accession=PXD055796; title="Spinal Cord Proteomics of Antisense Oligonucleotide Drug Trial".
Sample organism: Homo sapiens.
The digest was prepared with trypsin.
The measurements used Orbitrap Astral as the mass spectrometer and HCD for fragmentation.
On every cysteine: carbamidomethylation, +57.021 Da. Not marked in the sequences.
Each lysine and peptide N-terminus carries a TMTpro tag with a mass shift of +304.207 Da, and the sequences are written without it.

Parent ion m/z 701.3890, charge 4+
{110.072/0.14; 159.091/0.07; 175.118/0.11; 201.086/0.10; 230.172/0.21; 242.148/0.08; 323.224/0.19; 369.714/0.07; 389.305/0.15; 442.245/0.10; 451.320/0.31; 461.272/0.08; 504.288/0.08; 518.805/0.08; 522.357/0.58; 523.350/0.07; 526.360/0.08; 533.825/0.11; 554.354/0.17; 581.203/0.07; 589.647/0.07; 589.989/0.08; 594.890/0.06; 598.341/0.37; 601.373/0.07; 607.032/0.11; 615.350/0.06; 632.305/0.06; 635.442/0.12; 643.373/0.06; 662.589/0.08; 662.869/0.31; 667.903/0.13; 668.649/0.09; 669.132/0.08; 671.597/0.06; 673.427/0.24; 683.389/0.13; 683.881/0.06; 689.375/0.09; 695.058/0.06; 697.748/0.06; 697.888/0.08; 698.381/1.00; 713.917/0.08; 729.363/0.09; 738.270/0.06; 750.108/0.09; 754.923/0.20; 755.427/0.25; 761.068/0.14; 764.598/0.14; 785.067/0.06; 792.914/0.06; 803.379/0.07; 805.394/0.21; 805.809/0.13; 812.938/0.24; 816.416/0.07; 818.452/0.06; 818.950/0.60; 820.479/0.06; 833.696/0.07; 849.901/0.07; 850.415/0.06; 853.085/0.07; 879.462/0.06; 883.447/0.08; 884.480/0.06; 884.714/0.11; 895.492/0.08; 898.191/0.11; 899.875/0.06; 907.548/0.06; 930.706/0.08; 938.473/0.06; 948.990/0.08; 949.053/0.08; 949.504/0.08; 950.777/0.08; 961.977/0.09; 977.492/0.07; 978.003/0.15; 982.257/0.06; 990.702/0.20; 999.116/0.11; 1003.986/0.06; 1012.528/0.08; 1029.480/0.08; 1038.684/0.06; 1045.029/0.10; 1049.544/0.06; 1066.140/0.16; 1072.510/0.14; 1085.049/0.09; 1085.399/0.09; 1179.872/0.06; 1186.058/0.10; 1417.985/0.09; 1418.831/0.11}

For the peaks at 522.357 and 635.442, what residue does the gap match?
Spacing 113.085 -> leucine or isoleucine (L/I), residue mass 113.084.

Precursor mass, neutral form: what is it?
With 1.00728 as the proton mass, (m/z − 1.00728) × 4 = 2801.527 Da.

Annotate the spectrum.
y1 +K = 451.32 | y2 +A = 522.36 | y3 +L = 635.44 | b4++ = 533.83 | b5++ +E = 598.34 | b6++ +E = 662.87 | b7++ +A = 698.38 | b8++ +L = 754.92 | b9++ +Q = 818.95 | b10++ +M = 884.48 | b11++ +E = 948.99 | b7-H2O++ = 689.38 | b8++ M+1 = 755.43

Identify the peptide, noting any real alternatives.
1. DVDKEEALQMEAEALAK: 99%

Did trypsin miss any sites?
n = 1; after K4.

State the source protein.
Phosphatidylinositol 4-phosphate 3-kinase C2 domain-containing subunit alpha (PIK3C2A, O00443), residues 25 to 41.